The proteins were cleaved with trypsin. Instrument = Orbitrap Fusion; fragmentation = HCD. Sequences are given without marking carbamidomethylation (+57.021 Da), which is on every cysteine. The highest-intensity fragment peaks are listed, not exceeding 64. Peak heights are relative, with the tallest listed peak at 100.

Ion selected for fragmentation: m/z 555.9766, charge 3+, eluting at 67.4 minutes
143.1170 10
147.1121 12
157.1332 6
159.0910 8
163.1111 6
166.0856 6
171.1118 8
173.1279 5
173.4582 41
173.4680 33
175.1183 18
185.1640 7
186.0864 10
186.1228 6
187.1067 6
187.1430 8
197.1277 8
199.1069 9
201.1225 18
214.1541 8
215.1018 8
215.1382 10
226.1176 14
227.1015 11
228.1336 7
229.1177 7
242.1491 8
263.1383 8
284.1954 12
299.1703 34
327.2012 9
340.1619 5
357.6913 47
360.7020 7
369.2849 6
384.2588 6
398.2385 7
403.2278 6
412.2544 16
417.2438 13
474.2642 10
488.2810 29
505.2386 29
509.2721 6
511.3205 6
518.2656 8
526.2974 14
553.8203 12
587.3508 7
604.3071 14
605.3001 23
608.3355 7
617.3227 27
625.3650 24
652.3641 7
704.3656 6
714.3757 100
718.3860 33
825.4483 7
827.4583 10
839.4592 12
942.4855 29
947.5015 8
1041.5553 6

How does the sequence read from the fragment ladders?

The neutral mass is 1664.908 Da for the 3+ precursor at m/z 555.9766.

We read the y series from the C-terminus, starting from water plus a proton (19.018):
y1 175.1183: +156.1005 = R
y3 417.2438: +242.1255 = a gap consistent with E + L/I, or K + N
y4 488.2810: +71.0372 = A
y5 617.3227: +129.0417 = E
y6 714.3757: +97.0530 = P
y7 827.4583: +113.0826 = L/I
y8 942.4855: +115.0272 = D
y9 1041.5553: +99.0698 = V
Between the last y ion and the whole peptide (MH+): 624.36 = an unresolved gap

b series (read from the N-terminus; start 1.007, a proton):
b2 171.1118: +170.1045 = a gap consistent with A + V, or G + L/I
b3 299.1703: +128.0585 = Q
b4 412.2544: +113.0841 = L/I
b5 526.2974: +114.0430 = N
b6 625.3650: +99.0676 = V
b8 839.4592: +214.0942 = a gap consistent with D + V

Together the steps give {170.1045}QLNVVDLPEA{242.1255}R, with each open stretch written as its mass. Each L may be isoleucine.

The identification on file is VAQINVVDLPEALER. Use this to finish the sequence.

Gap 170.1045 -> VA (170.106)
Gap 242.1255 -> LE (242.127)
Peptide mass: 1664.910 Da (calculated).

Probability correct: 0.99
Peak assignments:
714.3757,y6
357.6913,y6++
299.1703,b3
488.2810,y4
942.4855,y8
617.3227,y5
625.3650,b6
175.1183,y1
201.1225,internal-DL-CO
412.2544,b4
526.2974,b5
417.2438,y3
839.4592,b8
227.1015,internal-PE
143.1170,a2
827.4583,y7
327.2012,internal-INV
199.1069,internal-PE-CO
215.1018,internal-VD
171.1118,b2
242.1491,internal-QI
214.1541,internal-QI-CO
229.1177,internal-DL
608.3355,b6-NH3
228.1336,internal-IN
509.2721,b5-NH3
187.1067,internal-VD-CO
384.2588,a4
1041.5553,y9